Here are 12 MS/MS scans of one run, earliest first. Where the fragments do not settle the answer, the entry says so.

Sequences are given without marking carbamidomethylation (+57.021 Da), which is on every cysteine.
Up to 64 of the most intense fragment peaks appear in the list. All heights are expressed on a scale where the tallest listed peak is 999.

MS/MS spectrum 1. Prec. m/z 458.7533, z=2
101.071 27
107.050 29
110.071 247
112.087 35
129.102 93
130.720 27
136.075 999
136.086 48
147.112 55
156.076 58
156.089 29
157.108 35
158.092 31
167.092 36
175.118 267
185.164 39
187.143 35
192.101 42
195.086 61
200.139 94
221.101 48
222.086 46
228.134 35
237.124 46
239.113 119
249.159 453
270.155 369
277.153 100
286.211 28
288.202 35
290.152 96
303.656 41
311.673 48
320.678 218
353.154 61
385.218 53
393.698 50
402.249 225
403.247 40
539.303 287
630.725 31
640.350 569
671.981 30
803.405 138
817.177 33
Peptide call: LYTHNIR, probability 99%
Mods: none
Chemical formula: C41H65N13O11
Calculated monoisotopic mass: 915.4926 Da
Precursor error: -0.7 ppm
Matched intensity: 82%
Order not shown by the fragments: none
Peak identities:
101.071 27 ?
107.050 29 ?
110.071 247 immonium H
112.087 35 immonium R-NH3
129.102 93 ?
130.720 27 ?
136.075 999 immonium Y
136.086 48 ?
147.112 55 ?
156.076 58 ?
156.089 29 ?
157.108 35 y1-H2O
158.092 31 y1-NH3
167.092 36 ?
175.118 267 y1
185.164 39 ?
187.143 35 ?
192.101 42 ?
195.086 61 ?
200.139 94 int(NI-CO)
221.101 48 int(TH-H2O)
222.086 46 ?
228.134 35 int(NI)
237.124 46 ?
239.113 119 int(TH)
249.159 453 a2
270.155 369 y4++
277.153 100 b2
286.211 28 ?
288.202 35 y2
290.152 96 ?
303.656 41 ?
311.673 48 y5-H2O++
320.678 218 y5++
353.154 61 int(THN)
385.218 53 y3-NH3
393.698 50 y6-NH3++
402.249 225 y3
403.247 40 ?
539.303 287 y4
630.725 31 ?
640.350 569 y5
671.981 30 ?
803.405 138 y6
817.177 33 ?

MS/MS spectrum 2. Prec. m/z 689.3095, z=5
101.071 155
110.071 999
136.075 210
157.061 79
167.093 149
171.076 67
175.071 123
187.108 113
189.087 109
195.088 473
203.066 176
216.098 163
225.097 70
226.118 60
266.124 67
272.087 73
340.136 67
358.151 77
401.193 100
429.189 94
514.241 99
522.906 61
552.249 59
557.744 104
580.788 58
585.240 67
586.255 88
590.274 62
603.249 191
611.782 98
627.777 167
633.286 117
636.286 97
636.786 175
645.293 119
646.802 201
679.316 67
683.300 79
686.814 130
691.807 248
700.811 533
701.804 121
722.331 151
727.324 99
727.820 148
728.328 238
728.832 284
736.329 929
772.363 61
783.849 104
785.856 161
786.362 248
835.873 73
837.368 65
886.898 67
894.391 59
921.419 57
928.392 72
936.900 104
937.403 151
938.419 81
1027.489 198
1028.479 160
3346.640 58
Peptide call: unknown

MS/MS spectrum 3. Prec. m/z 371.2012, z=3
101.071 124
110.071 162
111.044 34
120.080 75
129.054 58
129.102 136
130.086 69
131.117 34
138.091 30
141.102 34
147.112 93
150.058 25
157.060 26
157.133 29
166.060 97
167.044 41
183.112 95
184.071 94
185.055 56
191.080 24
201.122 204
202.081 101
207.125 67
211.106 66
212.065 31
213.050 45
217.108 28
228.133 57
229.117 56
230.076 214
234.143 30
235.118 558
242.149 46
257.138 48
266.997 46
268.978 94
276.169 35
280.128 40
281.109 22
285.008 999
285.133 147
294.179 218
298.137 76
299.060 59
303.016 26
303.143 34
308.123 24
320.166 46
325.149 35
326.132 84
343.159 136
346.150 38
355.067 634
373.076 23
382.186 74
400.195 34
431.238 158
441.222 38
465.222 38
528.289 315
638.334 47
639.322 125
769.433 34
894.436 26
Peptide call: INDLQPHFK, probability 98%
Mods: none
Chemical formula: C51H78N14O14
Calculated monoisotopic mass: 1110.5822 Da
Precursor error: -0.4 ppm
Matched intensity: 31%
Order not shown by the fragments: I1-N2, L4-Q5
Peak identities:
101.071 124 immonium Q
110.071 162 immonium H
111.044 34 ?
120.080 75 immonium F
129.054 58 ?
129.102 136 y1-H2O
130.086 69 y1-NH3
131.117 34 ?
138.091 30 ?
141.102 34 ?
147.112 93 y1
150.058 25 ?
157.060 26 ?
157.133 29 ?
166.060 97 ?
167.044 41 ?
183.112 95 ?
184.071 94 ?
185.055 56 ?
191.080 24 ?
201.122 204 ?
202.081 101 ?
207.125 67 ?
211.106 66 b2-NH3
212.065 31 ?
213.050 45 ?
217.108 28 ?
228.133 57 b2
229.117 56 ?
230.076 214 ?
234.143 30 ?
235.118 558 ?
242.149 46 ?
257.138 48 ?
266.997 46 ?
268.978 94 ?
276.169 35 y2-H2O
280.128 40 ?
281.109 22 ?
285.008 999 ?
285.133 147 ?
294.179 218 y2
298.137 76 ?
299.060 59 ?
303.016 26 ?
303.143 34 ?
308.123 24 ?
320.166 46 y5-NH3++
325.149 35 b3-H2O
326.132 84 b3-NH3
343.159 136 b3
346.150 38 ?
355.067 634 ?
373.076 23 ?
382.186 74 int(PHF)
400.195 34 ?
431.238 158 y3
441.222 38 ?
465.222 38 ?
528.289 315 y4
638.334 47 ?
639.322 125 y5-NH3
769.433 34 y6
894.436 26 ?

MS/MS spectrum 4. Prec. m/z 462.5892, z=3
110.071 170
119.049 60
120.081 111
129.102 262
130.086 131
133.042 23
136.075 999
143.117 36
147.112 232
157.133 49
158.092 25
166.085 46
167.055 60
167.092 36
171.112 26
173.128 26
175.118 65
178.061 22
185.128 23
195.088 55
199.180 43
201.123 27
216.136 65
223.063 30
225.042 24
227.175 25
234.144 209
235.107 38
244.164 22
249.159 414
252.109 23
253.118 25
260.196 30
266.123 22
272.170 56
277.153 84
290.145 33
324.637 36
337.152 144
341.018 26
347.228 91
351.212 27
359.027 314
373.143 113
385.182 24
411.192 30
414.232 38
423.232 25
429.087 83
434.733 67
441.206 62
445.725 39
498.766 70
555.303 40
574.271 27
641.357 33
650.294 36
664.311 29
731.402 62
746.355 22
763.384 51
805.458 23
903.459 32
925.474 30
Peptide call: unassigned

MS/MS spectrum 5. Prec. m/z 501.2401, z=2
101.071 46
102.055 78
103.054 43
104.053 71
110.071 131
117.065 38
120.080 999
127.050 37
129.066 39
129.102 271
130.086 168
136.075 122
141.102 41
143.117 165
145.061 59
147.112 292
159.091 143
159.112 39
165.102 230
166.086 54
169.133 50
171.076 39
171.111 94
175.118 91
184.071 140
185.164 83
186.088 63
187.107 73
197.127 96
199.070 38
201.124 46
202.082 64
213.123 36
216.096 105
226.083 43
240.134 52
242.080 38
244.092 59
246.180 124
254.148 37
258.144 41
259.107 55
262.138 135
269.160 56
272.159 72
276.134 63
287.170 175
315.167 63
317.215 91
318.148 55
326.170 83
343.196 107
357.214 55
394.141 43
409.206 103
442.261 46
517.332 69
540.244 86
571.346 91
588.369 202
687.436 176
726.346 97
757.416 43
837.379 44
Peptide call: FQSVMFDK, probability 85%
Mods: none
Chemical formula: C46H68N10O13S
Calculated monoisotopic mass: 1000.4688 Da
Precursor error: -3.1 ppm
Matched intensity: 40%
Order not shown by the fragments: F1-Q2, S3-V4
Peak identities:
101.071 46 immonium Q
102.055 78 ?
103.054 43 ?
104.053 71 immonium M
110.071 131 ?
117.065 38 ?
120.080 999 immonium F
127.050 37 ?
129.066 39 ?
129.102 271 y1-H2O
130.086 168 y1-NH3
136.075 122 ?
141.102 41 ?
143.117 165 ?
145.061 59 ?
147.112 292 y1
159.091 143 ?
159.112 39 ?
165.102 230 ?
166.086 54 ?
169.133 50 ?
171.076 39 ?
171.111 94 ?
175.118 91 ?
184.071 140 ?
185.164 83 ?
186.088 63 ?
187.107 73 ?
197.127 96 ?
199.070 38 ?
201.124 46 ?
202.082 64 ?
213.123 36 ?
216.096 105 ?
226.083 43 ?
240.134 52 ?
242.080 38 ?
244.092 59 ?
246.180 124 ?
254.148 37 ?
258.144 41 ?
259.107 55 b2-NH3
262.138 135 y2
269.160 56 ?
272.159 72 ?
276.134 63 b2
287.170 175 ?
315.167 63 int(QSV)
317.215 91 ?
318.148 55 int(SVM)
326.170 83 ?
343.196 107 ?
357.214 55 ?
394.141 43 int(MFD)
409.206 103 y3
442.261 46 ?
517.332 69 ?
540.244 86 y4
571.346 91 ?
588.369 202 ?
687.436 176 ?
726.346 97 y6
757.416 43 ?
837.379 44 y7-NH3

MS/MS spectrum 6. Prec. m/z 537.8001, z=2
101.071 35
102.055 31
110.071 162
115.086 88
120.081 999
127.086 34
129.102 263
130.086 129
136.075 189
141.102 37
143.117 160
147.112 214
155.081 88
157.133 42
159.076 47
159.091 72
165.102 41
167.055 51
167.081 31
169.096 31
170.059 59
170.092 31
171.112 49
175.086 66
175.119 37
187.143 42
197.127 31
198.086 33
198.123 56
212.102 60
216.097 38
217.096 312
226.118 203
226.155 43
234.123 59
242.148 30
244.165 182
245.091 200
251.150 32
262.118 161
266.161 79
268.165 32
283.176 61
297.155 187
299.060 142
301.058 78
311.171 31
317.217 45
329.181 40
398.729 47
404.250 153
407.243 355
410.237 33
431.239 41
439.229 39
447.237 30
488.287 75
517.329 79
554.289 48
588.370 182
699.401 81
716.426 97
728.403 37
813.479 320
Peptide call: FNPQAISGLK, probability 99%
Mods: none
Chemical formula: C49H79N13O14
Calculated monoisotopic mass: 1073.5869 Da
Precursor error: -1.2 ppm
Matched intensity: 63%
Order not shown by the fragments: F1-N2, G8-L9
Peak identities:
101.071 35 immonium Q
102.055 31 ?
110.071 162 ?
115.086 88 ?
120.081 999 immonium F
127.086 34 ?
129.102 263 y1-H2O
130.086 129 y1-NH3
136.075 189 ?
141.102 37 ?
143.117 160 int(GL-CO)
147.112 214 y1
155.081 88 ?
157.133 42 ?
159.076 47 ?
159.091 72 ?
165.102 41 ?
167.055 51 ?
167.081 31 ?
169.096 31 ?
170.059 59 ?
170.092 31 ?
171.112 49 int(GL)
175.086 66 ?
175.119 37 ?
187.143 42 ?
197.127 31 ?
198.086 33 ?
198.123 56 int(PQ-CO)
212.102 60 int(NP)
216.097 38 ?
217.096 312 ?
226.118 203 int(PQ)
226.155 43 ?
234.123 59 a2
242.148 30 ?
244.165 182 ?
245.091 200 b2-NH3
251.150 32 ?
262.118 161 b2
266.161 79 ?
268.165 32 ?
283.176 61 ?
297.155 187 int(PQA)
299.060 142 ?
301.058 78 ?
311.171 31 ?
317.217 45 y3
329.181 40 int(AISG)
398.729 47 y8-NH3++
404.250 153 y4
407.243 355 y8++
410.237 33 int(PQAI)
431.239 41 ?
439.229 39 ?
447.237 30 ?
488.287 75 ?
517.329 79 y5
554.289 48 int(PQAISG)
588.370 182 y6
699.401 81 y7-NH3
716.426 97 y7
728.403 37 ?
813.479 320 y8

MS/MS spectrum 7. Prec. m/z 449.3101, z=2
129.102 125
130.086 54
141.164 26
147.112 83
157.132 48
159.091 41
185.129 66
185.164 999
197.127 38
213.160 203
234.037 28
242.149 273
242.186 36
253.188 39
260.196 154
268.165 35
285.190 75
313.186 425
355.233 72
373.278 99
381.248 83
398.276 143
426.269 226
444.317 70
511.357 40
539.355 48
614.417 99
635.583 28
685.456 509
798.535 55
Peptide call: VIAGLAILK, probability 99%
Mods: none
Chemical formula: C43H80N10O10
Calculated monoisotopic mass: 896.6059 Da
Precursor error: -0.3 ppm
Matched intensity: 80%
Order not shown by the fragments: G4-L5
Peak identities:
129.102 125 y1-H2O
130.086 54 y1-NH3
141.164 26 ?
147.112 83 y1
157.132 48 int(IA-CO)
159.091 41 ?
185.129 66 int(IA)
185.164 999 a2
197.127 38 ?
213.160 203 b2
234.037 28 ?
242.149 273 int(IAG)
242.186 36 y2-H2O
253.188 39 ?
260.196 154 y2
268.165 35 ?
285.190 75 ?
313.186 425 int(AGLA)
355.233 72 int(IAGL)
373.278 99 y3
381.248 83 ?
398.276 143 ?
426.269 226 ?
444.317 70 y4
511.357 40 ?
539.355 48 ?
614.417 99 y6
635.583 28 ?
685.456 509 y7
798.535 55 y8

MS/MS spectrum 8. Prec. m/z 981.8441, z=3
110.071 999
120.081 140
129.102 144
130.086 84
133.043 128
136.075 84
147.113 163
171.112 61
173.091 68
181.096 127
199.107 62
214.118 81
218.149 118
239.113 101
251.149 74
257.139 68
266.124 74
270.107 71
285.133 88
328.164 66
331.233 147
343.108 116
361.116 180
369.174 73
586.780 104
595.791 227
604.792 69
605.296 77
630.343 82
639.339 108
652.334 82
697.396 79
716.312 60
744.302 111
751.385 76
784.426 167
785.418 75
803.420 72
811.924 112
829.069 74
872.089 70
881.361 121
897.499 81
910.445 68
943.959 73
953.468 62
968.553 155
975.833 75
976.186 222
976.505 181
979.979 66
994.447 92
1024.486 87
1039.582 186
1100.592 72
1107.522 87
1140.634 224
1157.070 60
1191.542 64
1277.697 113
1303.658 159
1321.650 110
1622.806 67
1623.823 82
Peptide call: EACVFHHLITLPTFHTAALSTHQLAK, probability 99%
Mods: only the fixed ones
Chemical formula: C134H207N37O36S
Calculated monoisotopic mass: 2942.5225 Da
Precursor error: -4.1 ppm
Matched intensity: 81%
Order not shown by the fragments: E1-C3, V4-H6, P12-F14, T21-Q23
Peak identities:
110.071 999 immonium H
120.081 140 immonium F
129.102 144 y1-H2O
130.086 84 y1-NH3
133.043 128 immonium C(cam)
136.075 84 ?
147.113 163 y1
171.112 61 int(PT-CO)
173.091 68 a2
181.096 127 int(PT-H2O)
199.107 62 int(PT)
214.118 81 ?
218.149 118 y2
239.113 101 int(HT)
251.149 74 int(HL)
257.139 68 int(FH-CO)
266.124 74 int(HQ)
270.107 71 ?
285.133 88 int(FH)
328.164 66 ?
331.233 147 y3
343.108 116 b3-H2O
361.116 180 b3
369.174 73 ?
586.780 104 ?
595.791 227 b10-H2O++
604.792 69 b10++
605.296 77 b10++ isotope
630.343 82 y12-H2O++
639.339 108 y12++
652.334 82 b11-H2O++
697.396 79 y6
716.312 60 a6
744.302 111 b6
751.385 76 b13-H2O++
784.426 167 y7
785.418 75 ?
803.420 72 y15-NH3++
811.924 112 y15++
829.069 74 ?
872.089 70 ?
881.361 121 b7
897.499 81 y8
910.445 68 ?
943.959 73 b16-H2O++
953.468 62 ?
968.553 155 y9
975.833 75 precursor-H2O+++
976.186 222 precursor-NH3+++
976.505 181 ?
979.979 66 ?
994.447 92 b8
1024.486 87 ?
1039.582 186 y10
1100.592 72 y20++
1107.522 87 b9
1140.634 224 y11
1157.070 60 ?
1191.542 64 ?
1277.697 113 y12
1303.658 159 b11-H2O
1321.650 110 b11
1622.806 67 ?
1623.823 82 ?

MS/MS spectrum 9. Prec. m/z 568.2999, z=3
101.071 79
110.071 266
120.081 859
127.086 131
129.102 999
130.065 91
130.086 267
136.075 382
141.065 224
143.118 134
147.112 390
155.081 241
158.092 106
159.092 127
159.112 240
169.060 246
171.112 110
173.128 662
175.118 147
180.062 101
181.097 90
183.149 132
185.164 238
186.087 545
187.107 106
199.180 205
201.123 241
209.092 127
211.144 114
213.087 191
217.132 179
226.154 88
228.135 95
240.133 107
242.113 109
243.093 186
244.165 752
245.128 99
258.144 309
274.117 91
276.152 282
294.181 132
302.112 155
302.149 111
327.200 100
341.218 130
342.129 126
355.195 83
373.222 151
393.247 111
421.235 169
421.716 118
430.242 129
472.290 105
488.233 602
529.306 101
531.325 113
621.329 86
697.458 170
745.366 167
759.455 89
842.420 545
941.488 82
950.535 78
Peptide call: ANFGPFKVPGSLPDEK, probability 90%
Mods: none
Chemical formula: C79H119N19O23
Calculated monoisotopic mass: 1701.8726 Da
Precursor error: +3.1 ppm
Matched intensity: 46%
Order not shown by the fragments: A1-N2, F3-K7, G10-L12, P13-D14
Peak identities:
101.071 79 ?
110.071 266 ?
120.081 859 immonium F
127.086 131 ?
129.102 999 y1-H2O
130.065 91 ?
130.086 267 y1-NH3
136.075 382 ?
141.065 224 ?
143.118 134 ?
147.112 390 y1
155.081 241 ?
158.092 106 a2
159.092 127 ?
159.112 240 ?
169.060 246 b2-NH3
171.112 110 ?
173.128 662 ?
175.118 147 ?
180.062 101 ?
181.097 90 ?
183.149 132 ?
185.164 238 ?
186.087 545 b2
187.107 106 ?
199.180 205 ?
201.123 241 ?
209.092 127 ?
211.144 114 ?
213.087 191 ?
217.132 179 ?
226.154 88 ?
228.135 95 ?
240.133 107 ?
242.113 109 int(PGS)
243.093 186 ?
244.165 752 ?
245.128 99 ?
258.144 309 y2-H2O
274.117 91 ?
276.152 282 y2
294.181 132 ?
302.112 155 ?
302.149 111 int(FGP)
327.200 100 ?
341.218 130 ?
342.129 126 int(PDE)
355.195 83 int(PGSL)
373.222 151 int(PFK)
393.247 111 ?
421.235 169 ?
421.716 118 y8++
430.242 129 int(GPFK)
472.290 105 int(PFKV)
488.233 602 y4
529.306 101 ?
531.325 113 ?
621.329 86 ?
697.458 170 ?
745.366 167 y7
759.455 89 ?
842.420 545 y8
941.488 82 y9
950.535 78 ?

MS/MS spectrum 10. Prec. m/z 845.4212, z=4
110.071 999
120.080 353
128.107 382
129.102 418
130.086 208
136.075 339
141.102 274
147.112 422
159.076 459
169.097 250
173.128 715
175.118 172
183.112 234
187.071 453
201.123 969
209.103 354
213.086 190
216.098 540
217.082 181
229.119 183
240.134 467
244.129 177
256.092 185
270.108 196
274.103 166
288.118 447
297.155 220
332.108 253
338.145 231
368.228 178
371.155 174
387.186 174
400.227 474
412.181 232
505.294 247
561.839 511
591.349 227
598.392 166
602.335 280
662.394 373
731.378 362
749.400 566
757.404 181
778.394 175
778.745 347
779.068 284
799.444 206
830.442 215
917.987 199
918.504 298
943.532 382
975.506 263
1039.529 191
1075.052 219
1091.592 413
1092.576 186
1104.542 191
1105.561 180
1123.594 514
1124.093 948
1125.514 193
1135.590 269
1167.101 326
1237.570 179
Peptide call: VTGETNTDDLSPAQDAWSRPDIPLHALAM[+15.9949]LK, probability 90%
Mods: oxidation on M29
Chemical formula: C146H232N40O50S
Calculated monoisotopic mass: 3377.6562 Da
Precursor error: -0.1 ppm
Matched intensity: 72%
Order not shown by the fragments: V1-T2, G3-E4, T5-L10, A16-D21, P23-L24, L27-L30
Peak identities:
110.071 999 immonium H
120.080 353 ?
128.107 382 ?
129.102 418 y1-H2O
130.086 208 y1-NH3
136.075 339 ?
141.102 274 int(PA-CO)
147.112 422 y1
159.076 459 int(TG)
169.097 250 int(PA)
173.128 715 a2
175.118 172 ?
183.112 234 b2-H2O
187.071 453 int(GE)
201.123 969 b2
209.103 354 int(HA)
213.086 190 int(PD)
216.098 540 int(TN)
217.082 181 int(TD)
229.119 183 int(DL)
240.134 467 b3-H2O
244.129 177 ?
256.092 185 ?
270.108 196 int(TGE-H2O)
274.103 166 ?
288.118 447 int(TGE)
297.155 220 int(PAQ)
332.108 253 int(TDD)
338.145 231 ?
368.228 178 y7-CH4SO++
371.155 174 ?
387.186 174 b4
400.227 474 y7++
412.181 232 int(PAQD)
505.294 247 y9++
561.839 511 y10++
591.349 227 y5
598.392 166 y6-CH4SO
602.335 280 ?
662.394 373 y6
731.378 362 ?
749.400 566 y20+++
757.404 181 ?
778.394 175 y21+++
778.745 347 ?
779.068 284 ?
799.444 206 y7
830.442 215 ?
917.987 199 y16++
918.504 298 ?
943.532 382 ?
975.506 263 y17++
1039.529 191 y18++
1075.052 219 y19++
1091.592 413 y20-CH4SO++
1092.576 186 ?
1104.542 191 ?
1105.561 180 ?
1123.594 514 y20++
1124.093 948 y20++ isotope
1125.514 193 ?
1135.590 269 ?
1167.101 326 y21++
1237.570 179 ?

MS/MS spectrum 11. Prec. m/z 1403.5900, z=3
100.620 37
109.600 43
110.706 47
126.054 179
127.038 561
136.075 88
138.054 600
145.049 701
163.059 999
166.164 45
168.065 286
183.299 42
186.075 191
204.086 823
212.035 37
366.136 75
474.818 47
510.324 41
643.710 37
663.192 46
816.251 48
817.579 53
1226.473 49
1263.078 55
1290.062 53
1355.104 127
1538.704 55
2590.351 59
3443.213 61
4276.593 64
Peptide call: none found

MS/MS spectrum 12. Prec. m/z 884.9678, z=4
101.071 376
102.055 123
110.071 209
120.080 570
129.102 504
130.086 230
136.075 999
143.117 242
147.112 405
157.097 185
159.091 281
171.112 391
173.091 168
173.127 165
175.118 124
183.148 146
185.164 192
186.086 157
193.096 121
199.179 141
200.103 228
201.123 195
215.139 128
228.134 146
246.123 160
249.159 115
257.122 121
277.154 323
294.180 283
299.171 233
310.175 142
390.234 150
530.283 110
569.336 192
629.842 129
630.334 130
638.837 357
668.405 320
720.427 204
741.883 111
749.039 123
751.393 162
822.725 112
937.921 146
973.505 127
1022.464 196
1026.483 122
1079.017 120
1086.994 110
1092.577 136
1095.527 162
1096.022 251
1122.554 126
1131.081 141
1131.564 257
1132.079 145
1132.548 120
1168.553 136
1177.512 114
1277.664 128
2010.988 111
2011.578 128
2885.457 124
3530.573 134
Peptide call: no confident match

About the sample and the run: Digestion enzyme: trypsin. Instrument: Q Exactive; fragmentation: HCD.